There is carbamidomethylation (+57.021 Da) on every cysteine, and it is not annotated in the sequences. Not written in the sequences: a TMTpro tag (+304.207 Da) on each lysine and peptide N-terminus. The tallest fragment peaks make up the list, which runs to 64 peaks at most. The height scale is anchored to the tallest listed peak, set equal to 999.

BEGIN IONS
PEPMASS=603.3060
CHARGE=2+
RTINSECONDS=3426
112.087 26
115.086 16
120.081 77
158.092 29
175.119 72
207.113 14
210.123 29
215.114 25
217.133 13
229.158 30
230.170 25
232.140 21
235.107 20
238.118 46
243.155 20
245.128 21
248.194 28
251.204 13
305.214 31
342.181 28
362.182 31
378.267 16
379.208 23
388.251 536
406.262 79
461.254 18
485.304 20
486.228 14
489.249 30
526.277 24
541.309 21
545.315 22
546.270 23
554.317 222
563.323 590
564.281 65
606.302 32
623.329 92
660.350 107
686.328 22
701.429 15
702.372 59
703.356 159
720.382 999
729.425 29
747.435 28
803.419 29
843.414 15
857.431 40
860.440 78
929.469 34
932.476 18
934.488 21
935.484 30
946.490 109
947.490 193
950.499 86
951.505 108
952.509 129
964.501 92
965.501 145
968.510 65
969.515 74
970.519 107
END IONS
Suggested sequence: T(+79.97)PPFFGR (confidence 0.99)
Chemical formula: C48[13C]7H82N11[15N]2O15P | Cleavages seen: 6 of 6 | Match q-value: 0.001 | Protein match: RNA-binding protein 14 (RBM14, Q96PK6) | Taxon: Homo sapiens | Peptide ends: one end was not made by the enzyme | Order taken from the database: none
Marked peaks: 112.087 [Imm-R-17], 120.081 [Imm-F], 158.092 [y1-17], 175.119 [y1], 215.114 [y2-17], 232.140 [y2], 305.214 [cleaved tag], 342.181 [int PPF], 362.182 [y3-17], 379.208 [y3], 485.304 [b2-98], 486.228 [b1], 489.249 [int PPFF], 526.277 [y4], 546.270 [int PPFFG], 554.317 [prec-98^2], 606.302 [y5-17], 623.329 [y5], 703.356 [y6-17], 720.382 [y6], 729.425 [b4-98]

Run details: The sample was taken from Homo sapiens. Sample details: strain: HEC-50B; material: cells; time: 12 days culture; extract: phosphopeptides (Fe-NTA enrichment); mixed conditions: wild type and MAPK14 knockout, 2D monolayer and 3D spheroid; fraction: 1. Enzymatic digestion was performed using trypsin. Spectra were recorded on Orbitrap Exploris 480 using HCD fragmentation.